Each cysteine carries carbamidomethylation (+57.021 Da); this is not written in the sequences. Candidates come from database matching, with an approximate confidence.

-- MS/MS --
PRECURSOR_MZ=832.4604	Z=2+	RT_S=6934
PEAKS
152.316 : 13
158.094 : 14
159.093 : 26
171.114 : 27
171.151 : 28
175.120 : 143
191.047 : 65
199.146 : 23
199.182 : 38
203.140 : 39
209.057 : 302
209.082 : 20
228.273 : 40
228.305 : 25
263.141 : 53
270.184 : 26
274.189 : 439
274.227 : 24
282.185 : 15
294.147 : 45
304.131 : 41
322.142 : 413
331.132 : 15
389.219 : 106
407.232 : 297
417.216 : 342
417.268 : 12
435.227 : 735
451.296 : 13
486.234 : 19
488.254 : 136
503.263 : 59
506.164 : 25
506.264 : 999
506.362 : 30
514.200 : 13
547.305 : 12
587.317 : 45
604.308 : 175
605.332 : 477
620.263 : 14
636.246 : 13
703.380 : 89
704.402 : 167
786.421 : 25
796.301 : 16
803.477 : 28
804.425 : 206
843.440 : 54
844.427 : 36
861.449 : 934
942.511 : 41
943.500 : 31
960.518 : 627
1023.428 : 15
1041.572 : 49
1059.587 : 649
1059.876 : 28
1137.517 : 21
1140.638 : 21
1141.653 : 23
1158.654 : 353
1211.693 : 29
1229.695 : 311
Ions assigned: 175.120 [y1], 274.189 [y2], 389.219 [y3], 503.263 [y4], 604.308 [y5], 703.380 [y6], 804.425 [y7], 861.449 [y8], 960.518 [y9], 1059.587 [y10], 1158.654 [y11], 1229.695 [y12], 209.057 [b2], 322.142 [b3], 435.227 [b4], 506.264 [b5], 605.332 [b6], 704.402 [b7], 803.477 [b8], 158.094 [y1-NH3], 486.234 [y4-NH3], 786.421 [y7-H2O], 843.440 [y8-H2O], 844.427 [y8-NH3], 942.511 [y9-H2O], 943.500 [y9-NH3], 1041.572 [y10-H2O], 1140.638 [y11-H2O], 1211.693 [y12-H2O], 191.047 [b2-H2O], 304.131 [b3-H2O], 417.216 [b4-H2O], 488.254 [b5-H2O], 587.317 [b6-H2O], 294.147 [a3], 407.232 [a4], 171.114 [GL internal], 171.151 [VV-CO internal], 199.146 [VV internal], 270.184 [AVV internal]
Proposed sequence: EGLIAVVVGTVTNDVR plus a sodium ion in place of a proton (+21.982 Da), site not determined (90%)
Protein match: Large ribosomal subunit protein eL18 (RpL18, Q5UAS1); Location: 76-91; Species: Bombyx mori

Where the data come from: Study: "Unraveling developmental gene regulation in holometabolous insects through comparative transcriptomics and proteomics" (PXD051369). Organism(s): Bombyx mori. The sample: material: whole animal; time: egg, freshly laid (white); stage: egg. For digestion, trypsin was used. MS/MS on Orbitrap Exploris 480, fragmentation by HCD.